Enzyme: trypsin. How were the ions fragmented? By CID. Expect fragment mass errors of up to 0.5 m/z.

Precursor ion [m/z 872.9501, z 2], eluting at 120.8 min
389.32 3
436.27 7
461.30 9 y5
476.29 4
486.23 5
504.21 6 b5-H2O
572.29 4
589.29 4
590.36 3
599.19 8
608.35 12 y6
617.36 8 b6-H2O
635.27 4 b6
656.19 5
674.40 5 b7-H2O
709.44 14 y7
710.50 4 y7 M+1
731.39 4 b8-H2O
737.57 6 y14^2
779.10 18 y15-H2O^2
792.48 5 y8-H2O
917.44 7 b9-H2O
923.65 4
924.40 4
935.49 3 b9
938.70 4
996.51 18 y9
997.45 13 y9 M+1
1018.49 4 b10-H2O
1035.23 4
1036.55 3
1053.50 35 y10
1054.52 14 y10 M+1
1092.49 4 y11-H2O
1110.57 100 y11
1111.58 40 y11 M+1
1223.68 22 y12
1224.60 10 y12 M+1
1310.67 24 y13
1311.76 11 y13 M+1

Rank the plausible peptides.
IGTYSLGGWTTFGGTVK
Est. probability: 0.99

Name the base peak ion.
The annotation at m/z 1110.57 is y11, which stands for the last 11 residues (GGWTTFGGTVK), charge 1+.

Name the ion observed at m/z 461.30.
What appears at m/z 461.30 is y5, namely the last 5 residues (GGTVK), charge 1+.

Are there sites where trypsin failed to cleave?
The peptide contains none.